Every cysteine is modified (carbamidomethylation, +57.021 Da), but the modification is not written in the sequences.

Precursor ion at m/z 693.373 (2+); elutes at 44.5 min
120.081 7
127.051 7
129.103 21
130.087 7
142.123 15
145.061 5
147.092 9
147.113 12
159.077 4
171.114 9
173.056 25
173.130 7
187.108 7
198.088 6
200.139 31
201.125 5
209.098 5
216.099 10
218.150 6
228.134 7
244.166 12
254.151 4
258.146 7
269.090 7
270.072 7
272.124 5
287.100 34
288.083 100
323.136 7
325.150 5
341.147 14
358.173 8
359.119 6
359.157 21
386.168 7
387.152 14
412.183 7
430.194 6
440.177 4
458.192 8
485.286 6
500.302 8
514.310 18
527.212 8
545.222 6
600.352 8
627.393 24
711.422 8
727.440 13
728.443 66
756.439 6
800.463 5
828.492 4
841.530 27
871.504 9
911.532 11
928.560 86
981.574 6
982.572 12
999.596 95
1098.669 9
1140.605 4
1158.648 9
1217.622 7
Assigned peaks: b(3) at 288.083, y(9) at 999.596, y(8) at 928.560, y(6) at 728.443, internal LN-CO at 200.139, y(7) at 841.530, b(2) at 173.056, y(5) at 627.393, a(4) at 359.157, y(1)-H2O at 129.103, y(4) at 514.310, b(4) at 387.152, y(2) at 244.166, y(9)-NH3 at 982.572, y(1) at 147.113, y(8)-NH3 at 911.532, y(10) at 1098.669, internal VA at 171.114, y(6)-NH3 at 711.422, y(9) 2+ at 500.302, b(6)-H2O at 527.212, b(5) at 458.192, b(3)-H2O at 270.072, internal SI-CO at 173.130, internal VAS at 258.146, y(1)-NH3 at 130.087, internal LN at 228.134, a(5) at 430.194, internal TLNR at 485.286, b(6) at 545.222, internal GN[+0.9840]V at 272.124, a(2) at 145.061, internal SI at 201.125, b(5)-H2O at 440.177, internal AS at 159.077
Best candidate: DGN[+0.9840]VASITLNRPK
Est. probability: 0.98
Chemical formula: C58H100N18O21 | Intensity explained: 74% | Bonds covered: 10 of 12 | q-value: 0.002 | Order not shown by the fragments: D1-G2, N10-R11

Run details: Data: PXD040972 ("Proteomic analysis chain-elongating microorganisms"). Experimental condition: organism: Clostridium kluyveri-dominated enrichment culture; material: cell pellet; medium: mineral medium. Cleaved with trypsin. The spectra come from Q Exactive, and fragmentation was by HCD.